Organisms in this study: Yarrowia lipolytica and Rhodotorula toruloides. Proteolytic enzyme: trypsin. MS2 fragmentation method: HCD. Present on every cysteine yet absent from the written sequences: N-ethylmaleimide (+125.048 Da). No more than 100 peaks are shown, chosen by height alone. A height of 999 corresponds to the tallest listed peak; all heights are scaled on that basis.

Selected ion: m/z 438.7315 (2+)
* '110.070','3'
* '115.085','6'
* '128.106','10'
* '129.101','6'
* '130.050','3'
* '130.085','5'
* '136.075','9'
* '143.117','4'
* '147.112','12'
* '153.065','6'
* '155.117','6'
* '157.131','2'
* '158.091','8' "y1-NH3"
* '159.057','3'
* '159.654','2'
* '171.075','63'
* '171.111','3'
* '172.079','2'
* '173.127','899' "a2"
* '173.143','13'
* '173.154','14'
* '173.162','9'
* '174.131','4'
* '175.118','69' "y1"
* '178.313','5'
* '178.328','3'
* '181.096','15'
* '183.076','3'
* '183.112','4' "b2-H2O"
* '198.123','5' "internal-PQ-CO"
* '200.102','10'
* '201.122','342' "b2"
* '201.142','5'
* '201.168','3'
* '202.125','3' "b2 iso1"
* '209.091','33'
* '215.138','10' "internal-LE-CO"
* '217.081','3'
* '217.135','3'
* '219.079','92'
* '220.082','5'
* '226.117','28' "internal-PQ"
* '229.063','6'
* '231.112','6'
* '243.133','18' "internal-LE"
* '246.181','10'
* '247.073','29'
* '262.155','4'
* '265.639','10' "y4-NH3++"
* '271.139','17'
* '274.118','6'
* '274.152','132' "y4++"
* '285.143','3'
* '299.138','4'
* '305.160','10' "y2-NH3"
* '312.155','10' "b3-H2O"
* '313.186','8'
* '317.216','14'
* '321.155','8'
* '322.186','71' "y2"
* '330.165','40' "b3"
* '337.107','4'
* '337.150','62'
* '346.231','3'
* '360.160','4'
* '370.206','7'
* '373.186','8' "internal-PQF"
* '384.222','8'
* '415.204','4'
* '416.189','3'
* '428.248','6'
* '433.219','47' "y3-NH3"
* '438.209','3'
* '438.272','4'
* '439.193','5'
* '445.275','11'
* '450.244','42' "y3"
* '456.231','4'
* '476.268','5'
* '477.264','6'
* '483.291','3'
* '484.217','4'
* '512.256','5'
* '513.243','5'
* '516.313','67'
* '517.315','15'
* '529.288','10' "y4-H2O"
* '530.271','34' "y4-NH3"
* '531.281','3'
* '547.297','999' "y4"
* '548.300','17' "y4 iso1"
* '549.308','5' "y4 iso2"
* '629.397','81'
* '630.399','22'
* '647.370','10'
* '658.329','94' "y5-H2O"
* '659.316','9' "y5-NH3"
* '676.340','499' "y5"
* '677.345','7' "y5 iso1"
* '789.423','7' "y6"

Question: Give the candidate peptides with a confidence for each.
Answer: SLEPQFR, near certain

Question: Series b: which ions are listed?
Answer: b2 and b3.

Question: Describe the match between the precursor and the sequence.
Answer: By calculation the m/z is 438.7323, which means an error of -1.9 ppm.

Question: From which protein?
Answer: Ribosome assembly factor mrt4 (RHTO0S_02e11034g, A0A061AP37, Rhodotorula toruloides), residues 152 to 158 (other genes whose proteins hold it: 2).